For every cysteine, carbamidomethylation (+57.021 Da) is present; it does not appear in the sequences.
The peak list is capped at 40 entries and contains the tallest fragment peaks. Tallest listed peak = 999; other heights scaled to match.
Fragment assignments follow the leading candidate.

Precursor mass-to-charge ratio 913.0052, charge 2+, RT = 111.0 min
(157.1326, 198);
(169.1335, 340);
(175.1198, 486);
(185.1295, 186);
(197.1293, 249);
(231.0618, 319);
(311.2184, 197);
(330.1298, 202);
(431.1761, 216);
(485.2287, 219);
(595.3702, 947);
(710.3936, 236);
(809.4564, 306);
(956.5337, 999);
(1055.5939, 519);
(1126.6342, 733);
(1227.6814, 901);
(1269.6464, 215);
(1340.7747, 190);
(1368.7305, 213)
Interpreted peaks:
157.1326  a2
175.1198  y1
185.1295  b2
485.2287  b5
595.3702  y5
710.3936  y6
809.4564  y7
956.5337  y8
1055.5939  y9
1126.6342  y10
1227.6814  y11
1340.7747  y12
Best hit: AIGDQLTAVFVDHGLLR, probability 99%
Molecular formula: C82H133N23O24 | Calculated mass: 1823.9894 Da | Explained intensity: 75% | Backbone bonds with an ion: 10 of 16 | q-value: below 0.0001 | From protein: Glutamine-hydrolyzing GMP synthase (guaA, A0ACD4B9A3) | Precursor neutral mass: 1823.996 Da | Residues the ladder does not order: A1-I2, G3-Q5, H13-L16

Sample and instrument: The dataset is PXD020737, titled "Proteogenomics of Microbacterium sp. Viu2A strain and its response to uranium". The sample derives from Microbacterium sp. Conditions of this sample: strain: Viu2A. Enzymatic digestion was performed using trypsin. MS used: Q Exactive HF.